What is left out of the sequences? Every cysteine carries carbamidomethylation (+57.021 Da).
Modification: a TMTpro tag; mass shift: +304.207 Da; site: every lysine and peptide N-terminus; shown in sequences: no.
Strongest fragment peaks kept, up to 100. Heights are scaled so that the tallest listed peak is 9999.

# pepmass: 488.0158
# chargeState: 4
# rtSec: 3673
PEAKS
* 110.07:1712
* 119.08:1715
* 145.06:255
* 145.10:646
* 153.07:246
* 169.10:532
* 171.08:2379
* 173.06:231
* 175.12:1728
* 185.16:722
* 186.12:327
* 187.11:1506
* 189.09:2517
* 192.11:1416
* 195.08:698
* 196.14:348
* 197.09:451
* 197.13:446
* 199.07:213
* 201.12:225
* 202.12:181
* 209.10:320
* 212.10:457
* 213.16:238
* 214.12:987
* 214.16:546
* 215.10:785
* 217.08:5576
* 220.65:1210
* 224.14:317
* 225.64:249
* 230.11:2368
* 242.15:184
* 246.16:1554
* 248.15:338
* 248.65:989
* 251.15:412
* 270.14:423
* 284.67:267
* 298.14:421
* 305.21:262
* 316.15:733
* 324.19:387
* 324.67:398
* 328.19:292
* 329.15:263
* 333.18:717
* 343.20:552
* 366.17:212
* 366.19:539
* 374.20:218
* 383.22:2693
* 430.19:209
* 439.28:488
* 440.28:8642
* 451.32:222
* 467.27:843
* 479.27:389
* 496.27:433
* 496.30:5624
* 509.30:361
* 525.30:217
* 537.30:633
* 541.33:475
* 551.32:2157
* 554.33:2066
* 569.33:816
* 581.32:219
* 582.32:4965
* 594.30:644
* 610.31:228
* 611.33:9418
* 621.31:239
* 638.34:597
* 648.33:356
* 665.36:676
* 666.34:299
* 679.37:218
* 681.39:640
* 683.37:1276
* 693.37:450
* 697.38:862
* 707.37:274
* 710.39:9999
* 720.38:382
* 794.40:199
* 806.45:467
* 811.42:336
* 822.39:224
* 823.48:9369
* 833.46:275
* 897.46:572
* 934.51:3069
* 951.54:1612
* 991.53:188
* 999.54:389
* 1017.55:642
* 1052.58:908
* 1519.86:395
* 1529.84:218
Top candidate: TDVNYTQLVDLHAR
ID confidence: firm, 99%
PTMs: only the fixed ones
Theoretical neutral mass: 1948.0339 Da
Share of listed intensity explained: 55%
Bonds covered: 9 of 13
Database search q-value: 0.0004
From protein: Phospholipid hydroperoxide glutathione peroxidase (Gpx4, P36970)
Order not fixed by the main ion series: T1-Y5
Fragment ions: y1 175.12 | y2 246.16 | y3 383.22 | y3^2 192.11 | y4 496.30 | y4^2 248.65 | y5 611.33 | y6 710.39 | y7 823.48 | y8 951.54 | y9 1052.58 | b5 897.46 | y3-17 366.19 | y4-17 479.27 | y5-17 594.30 | y6-17 693.37 | y7-17 806.45 | y8-17 934.51 | y8-18^2 467.27 | int(LV-28) 185.16 | int(VN-28) 186.12 | int(DV-28) 187.11 | int(TQ-28) 202.12 | int(HA) 209.10 | int(TQ-18) 212.10 | int(LV) 213.16 | int(VN) 214.12 | int(QL-28) 214.16 | int(DV) 215.10 | int(TQ) 230.11 | int(QL) 242.15 | int(LH) 251.15 | int(LVD) 328.19 | int(DVN) 329.15 | int(TQL) 343.20 | int(DLH) 366.17 | H immonium 110.07 | tag ion 305.21

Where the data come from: Species: Rattus norvegicus. The sample: material: hippocampus; time: young adult (8 weeks old at start); tmt mix: ethanol gavage and water gavage rats; fraction: 1. Proteolytic enzyme: trypsin. Data were collected on Q Exactive HF.